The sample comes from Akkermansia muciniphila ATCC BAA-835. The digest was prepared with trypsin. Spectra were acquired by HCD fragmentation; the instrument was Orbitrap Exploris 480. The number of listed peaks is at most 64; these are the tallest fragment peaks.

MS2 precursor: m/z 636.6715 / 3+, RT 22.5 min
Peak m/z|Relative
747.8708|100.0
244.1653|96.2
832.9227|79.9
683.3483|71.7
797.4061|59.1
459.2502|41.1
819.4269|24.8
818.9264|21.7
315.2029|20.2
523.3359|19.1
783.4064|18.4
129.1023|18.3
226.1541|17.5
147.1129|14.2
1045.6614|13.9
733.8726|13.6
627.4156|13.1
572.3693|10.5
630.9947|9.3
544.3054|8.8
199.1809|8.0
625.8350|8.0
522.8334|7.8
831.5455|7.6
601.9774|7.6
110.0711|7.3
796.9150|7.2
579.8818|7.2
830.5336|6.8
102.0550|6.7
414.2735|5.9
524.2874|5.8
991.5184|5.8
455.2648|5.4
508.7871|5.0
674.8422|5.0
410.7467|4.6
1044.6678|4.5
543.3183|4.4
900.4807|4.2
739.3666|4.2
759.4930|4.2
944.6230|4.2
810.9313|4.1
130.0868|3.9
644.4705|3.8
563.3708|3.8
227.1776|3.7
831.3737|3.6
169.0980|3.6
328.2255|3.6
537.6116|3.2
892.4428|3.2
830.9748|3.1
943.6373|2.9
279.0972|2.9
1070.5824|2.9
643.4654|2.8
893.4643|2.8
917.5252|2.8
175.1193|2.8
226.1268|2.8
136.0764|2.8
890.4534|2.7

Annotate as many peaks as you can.
b13^2 = 747.8708, y2 = 244.1653, b15^2 = 832.9227, b12^2 = 683.3483, b14^2 = 797.4061, b8^2 = 459.2502, y3 = 315.2029, y1-H2O = 129.1023, y2-H2O = 226.1541, y1 = 147.1129, precursor-NH3^3 = 630.9947, b10^2 = 544.3054, b11^2 = 625.8350, Imm-E = 102.0550, y4 = 414.2735, y9 = 991.5184, b9^2 = 508.7871, b12-NH3^2 = 674.8422, y5 = 543.3183, b8-NH3 = 900.4807, b13-NH3^2 = 739.3666, y1-NH3 = 130.0868, int. AP = 169.0980, y8 = 892.4428, int. YD = 279.0972, b10-NH3 = 1070.5824, Imm-Y = 136.0764

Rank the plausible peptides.
1. RGYRIVGDVAYDEVAPK - firm, 99%